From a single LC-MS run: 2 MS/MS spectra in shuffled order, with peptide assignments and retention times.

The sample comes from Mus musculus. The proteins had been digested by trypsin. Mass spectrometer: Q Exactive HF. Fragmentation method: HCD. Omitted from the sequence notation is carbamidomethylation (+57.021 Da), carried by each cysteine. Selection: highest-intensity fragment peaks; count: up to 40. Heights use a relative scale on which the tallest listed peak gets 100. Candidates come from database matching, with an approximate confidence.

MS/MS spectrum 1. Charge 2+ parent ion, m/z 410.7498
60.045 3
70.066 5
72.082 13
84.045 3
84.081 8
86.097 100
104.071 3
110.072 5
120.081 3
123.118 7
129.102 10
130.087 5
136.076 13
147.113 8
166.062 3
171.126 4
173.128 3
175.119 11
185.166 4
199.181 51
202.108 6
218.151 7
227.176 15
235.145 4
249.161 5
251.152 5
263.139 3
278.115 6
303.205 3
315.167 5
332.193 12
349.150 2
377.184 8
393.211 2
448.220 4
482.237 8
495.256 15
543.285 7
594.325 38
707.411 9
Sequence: LLVYNAK 99%
Assigned peaks:
Imm-V 72.082
Imm-K-NH3 84.081
Imm-L/I 86.097
y1-H2O 129.102
y1-NH3 130.087
Imm-Y 136.076
y1 147.113
a2 199.181
y2 218.151
b2 227.176
VY-CO internal 235.145
VY internal 263.139
YN internal 278.115
y3-NH3 315.167
y3 332.193
YNA internal 349.150
VYN internal 377.184
VYNA internal 448.220
y4 495.256
y5 594.325
y6 707.411
Elution time: 32.9 minutes

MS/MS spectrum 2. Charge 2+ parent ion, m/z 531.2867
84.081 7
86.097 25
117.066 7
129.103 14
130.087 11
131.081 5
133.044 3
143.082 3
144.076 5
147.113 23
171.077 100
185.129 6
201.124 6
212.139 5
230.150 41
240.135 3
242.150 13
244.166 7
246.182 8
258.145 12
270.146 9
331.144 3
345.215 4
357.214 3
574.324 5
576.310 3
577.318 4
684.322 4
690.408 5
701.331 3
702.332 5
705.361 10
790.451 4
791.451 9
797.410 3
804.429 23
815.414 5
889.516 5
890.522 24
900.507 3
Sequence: GSIVMTQTPK 99%
Assigned peaks:
Imm-K-NH3 84.081
Imm-L/I 86.097
a2 117.066
y1-H2O 129.103
y1-NH3 130.087
y1 147.113
a3 230.150
b3-H2O 240.135
y2 244.166
b3 258.145
y3 345.215
b4 357.214
y5 574.324
y6 705.361
y7 804.429
Elution time: 33.0 minutes